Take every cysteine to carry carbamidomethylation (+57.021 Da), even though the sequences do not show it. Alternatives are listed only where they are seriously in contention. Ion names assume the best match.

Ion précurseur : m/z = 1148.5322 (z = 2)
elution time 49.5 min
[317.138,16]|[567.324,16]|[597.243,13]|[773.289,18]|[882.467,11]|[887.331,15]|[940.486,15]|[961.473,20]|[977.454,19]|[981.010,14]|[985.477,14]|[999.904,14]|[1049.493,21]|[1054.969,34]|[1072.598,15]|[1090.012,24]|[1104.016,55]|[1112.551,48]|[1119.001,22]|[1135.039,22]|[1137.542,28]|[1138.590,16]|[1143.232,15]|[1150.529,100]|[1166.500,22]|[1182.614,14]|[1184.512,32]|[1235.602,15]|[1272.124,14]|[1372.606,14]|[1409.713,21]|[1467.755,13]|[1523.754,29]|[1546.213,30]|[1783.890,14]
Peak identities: 567.324 -> y5, 882.467 -> y8, 1112.551 -> y10, 1409.713 -> y13, 1523.754 -> y15, 773.289 -> b7, 887.331 -> b9, 1184.512 -> b12, 1104.016 -> b21(2+), 1166.500 -> b12-H2O
Proposed peptide: AENEAEEGGPTVTESDIQHIVA
How sure: 90%
Other contenders: none
Modifications: none
Molecular formula: C95H150N26O40
Backbone bonds with an ion: 6 of 21
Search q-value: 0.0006
Neutral mass: 2295.050 Da
Stretches of unproven order: A1-E7, P10-V12, T13-E14, S15-I17, Q18-V21

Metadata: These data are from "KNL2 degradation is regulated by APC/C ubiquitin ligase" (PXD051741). The material is from Arabidopsis thaliana. The study asks how the kinetochore protein KNL2 is degraded in Arabidopsis and tests the role of the APC/C ubiquitin ligase. Tagged KNL2 was affinity-purified from Arabidopsis suspension cells, and the co-purified proteins were identified by gel-based LC-MS/MS to find interaction partners, including ubiquitin-pathway proteins. Digestion enzyme: trypsin. Measured on maXis.